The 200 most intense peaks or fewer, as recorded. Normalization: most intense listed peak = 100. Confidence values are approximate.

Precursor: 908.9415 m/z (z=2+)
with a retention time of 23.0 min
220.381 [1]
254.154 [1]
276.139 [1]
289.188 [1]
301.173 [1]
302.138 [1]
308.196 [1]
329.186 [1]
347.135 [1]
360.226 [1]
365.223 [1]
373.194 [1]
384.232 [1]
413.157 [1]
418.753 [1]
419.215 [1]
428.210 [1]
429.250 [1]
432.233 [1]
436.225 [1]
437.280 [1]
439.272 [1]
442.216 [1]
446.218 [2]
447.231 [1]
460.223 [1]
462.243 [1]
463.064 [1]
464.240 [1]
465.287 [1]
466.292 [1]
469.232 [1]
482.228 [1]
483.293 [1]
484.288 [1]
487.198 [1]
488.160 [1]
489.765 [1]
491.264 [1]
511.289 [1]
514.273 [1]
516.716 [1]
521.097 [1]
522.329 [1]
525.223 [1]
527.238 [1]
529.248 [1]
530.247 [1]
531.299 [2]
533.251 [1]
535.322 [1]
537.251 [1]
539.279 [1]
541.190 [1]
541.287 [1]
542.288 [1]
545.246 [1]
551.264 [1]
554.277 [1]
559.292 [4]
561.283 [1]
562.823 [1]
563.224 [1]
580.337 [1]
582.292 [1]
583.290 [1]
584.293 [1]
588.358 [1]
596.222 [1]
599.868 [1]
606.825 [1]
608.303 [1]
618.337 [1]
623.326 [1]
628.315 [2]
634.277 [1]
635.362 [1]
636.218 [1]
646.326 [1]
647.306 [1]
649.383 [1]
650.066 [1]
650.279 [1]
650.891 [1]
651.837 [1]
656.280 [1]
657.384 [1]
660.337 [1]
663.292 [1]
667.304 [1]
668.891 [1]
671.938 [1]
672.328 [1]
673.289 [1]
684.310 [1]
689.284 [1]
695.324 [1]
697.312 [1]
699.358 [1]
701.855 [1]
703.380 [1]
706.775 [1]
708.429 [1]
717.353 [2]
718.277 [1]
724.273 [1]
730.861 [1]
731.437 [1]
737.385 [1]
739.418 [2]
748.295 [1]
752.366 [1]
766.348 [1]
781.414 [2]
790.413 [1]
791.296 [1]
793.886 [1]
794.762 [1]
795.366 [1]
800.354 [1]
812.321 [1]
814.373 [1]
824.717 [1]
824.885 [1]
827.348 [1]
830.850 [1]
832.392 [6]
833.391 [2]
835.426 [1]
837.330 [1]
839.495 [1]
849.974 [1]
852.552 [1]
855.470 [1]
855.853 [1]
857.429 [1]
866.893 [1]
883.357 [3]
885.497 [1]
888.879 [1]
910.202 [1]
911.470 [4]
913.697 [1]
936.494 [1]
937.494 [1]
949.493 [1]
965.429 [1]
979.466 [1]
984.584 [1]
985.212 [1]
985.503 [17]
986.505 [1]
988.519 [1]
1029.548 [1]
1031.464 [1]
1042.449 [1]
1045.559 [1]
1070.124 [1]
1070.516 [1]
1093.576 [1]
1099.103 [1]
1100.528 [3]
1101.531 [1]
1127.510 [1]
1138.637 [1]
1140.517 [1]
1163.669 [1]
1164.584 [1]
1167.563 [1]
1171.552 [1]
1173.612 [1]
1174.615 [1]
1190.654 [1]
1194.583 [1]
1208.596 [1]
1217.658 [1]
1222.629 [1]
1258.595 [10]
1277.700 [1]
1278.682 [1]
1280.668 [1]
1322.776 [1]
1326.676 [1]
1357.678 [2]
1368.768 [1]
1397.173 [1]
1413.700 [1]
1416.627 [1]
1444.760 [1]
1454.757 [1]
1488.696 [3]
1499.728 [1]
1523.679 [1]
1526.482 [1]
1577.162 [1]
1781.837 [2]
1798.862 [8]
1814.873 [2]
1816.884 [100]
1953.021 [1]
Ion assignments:
- 289.188: y(3)
- 360.226: y(4)
- 985.503: y(10)
- 1100.528: y(11)
- 1171.552: y(12)
- 1258.595: y(13)
- 1357.678: y(14)
- 1488.696: y(15)
- 329.186: b(4)
- 460.223: b(5)
- 559.292: b(6)
- 646.326: b(7)
- 717.353: b(8)
- 832.392: b(9)
- 442.216: b(5)-H2O
- 541.287: b(6)-H2O
- 628.315: b(7)-H2O
- 699.358: b(8)-H2O
- 814.373: b(9)-H2O
- 432.233: a(5)
- 531.299: a(6)
- 1816.884: prec
- 542.288: b(6)-H2O isotope
- 833.391: b(9) isotope
- 986.505: y(10) isotope
- 1101.531: y(11) isotope
Call: IGGTMVSADPGEDNIAAAK [90%]
Intensity explained: 62% | Order not shown by the fragments: I1-T4, P10-I15, A17-K19

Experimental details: Sample from Phytophthora nicotianae. The sample: material: zoospore flagella membrane fraction; time: zoospore stage; medium: V8 liquid medium, then 2% water agar for 7 days, zoospores released in water; extract: membrane-enriched (Mem-PER), SDS-PAGE gel band in-gel tryptic digest. Cleaved with trypsin. Tandem mass spectra were obtained on timsTOF Pro.